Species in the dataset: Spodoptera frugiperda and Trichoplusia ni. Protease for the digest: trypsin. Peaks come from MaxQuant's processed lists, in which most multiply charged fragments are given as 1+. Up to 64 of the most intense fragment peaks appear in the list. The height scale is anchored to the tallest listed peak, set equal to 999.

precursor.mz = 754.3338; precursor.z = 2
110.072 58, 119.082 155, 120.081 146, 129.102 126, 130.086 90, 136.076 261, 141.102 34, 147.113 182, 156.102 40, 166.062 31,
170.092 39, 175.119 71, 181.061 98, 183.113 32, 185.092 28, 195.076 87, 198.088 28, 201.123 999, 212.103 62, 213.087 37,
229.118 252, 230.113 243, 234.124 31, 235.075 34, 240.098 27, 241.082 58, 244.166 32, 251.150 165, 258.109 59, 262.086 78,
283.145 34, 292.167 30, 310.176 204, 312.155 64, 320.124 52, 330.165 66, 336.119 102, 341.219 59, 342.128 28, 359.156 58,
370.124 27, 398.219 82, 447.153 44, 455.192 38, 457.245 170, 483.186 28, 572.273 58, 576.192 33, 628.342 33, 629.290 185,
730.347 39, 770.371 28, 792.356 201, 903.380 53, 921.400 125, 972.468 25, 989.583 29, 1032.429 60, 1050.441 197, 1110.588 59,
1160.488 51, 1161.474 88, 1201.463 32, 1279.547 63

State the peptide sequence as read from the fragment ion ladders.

The neutral mass of the precursor (m/z 754.3338, 2+) is 1506.653 Da.

Here is the y series, read from the C-terminus and starting from water plus a proton (19.018):
y1 147.113: +128.095 = K
y2 310.176: +163.063 = Y
y3 457.245: +147.069 = F
y4 572.273: +115.028 = D
y5 629.290: +57.017 = G
y6 792.356: +163.066 = Y
y7 921.400: +129.044 = E
y8 1050.441: +129.041 = E
y10 1279.547: +229.106 = a gap (could be Q + T, in either order)
Whole peptide (MH+) minus the last y ion: 228.11 = a gap (could be D + L/I, or E + V, in either order)

b ions in order from the N-terminus, measured from a proton (1.007):
b2 229.118: +228.111 = a gap (could be D + L/I, or E + V, or M + P, in either order)
b3 330.165: +101.047 = T

Across the two ladders, b 330.165 to the complement of y 1050.441: 128.06 = Q

Together the steps give (228.111 Da)TQEEYGDFYK, with each open stretch written as its mass.

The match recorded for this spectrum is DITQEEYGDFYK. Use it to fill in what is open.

228.111 Da is DI, whose residues add up to 228.111.
Its calculated mass is 1506.651 Da, and the precursor gives 1506.653.

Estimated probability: 99%
Peaks accounted for: 120.081 [imm F], 129.102 [y1-H2O], 130.086 [y1-NH3], 136.076 [imm Y], 147.113 [y1], 201.123 [a2], 212.103 [internal TQ-H2O], 229.118 [b2], 230.113 [internal TQ], 240.098 [internal QE-H2O], 258.109 [internal QE], 292.167 [y2-H2O], 310.176 [y2], 312.155 [b3-H2O], 320.124 [internal GDF], 330.165 [b3], 336.119 [internal YGD], 359.156 [internal TQE], 457.245 [y3], 483.186 [internal YGDF], 572.273 [y4], 629.290 [y5], 792.356 [y6], 903.380 [y7-H2O], 921.400 [y7], 1032.429 [y8-H2O], 1050.441 [y8], 1160.488 [y9-H2O], 1161.474 [y9-NH3], 1279.547 [y10]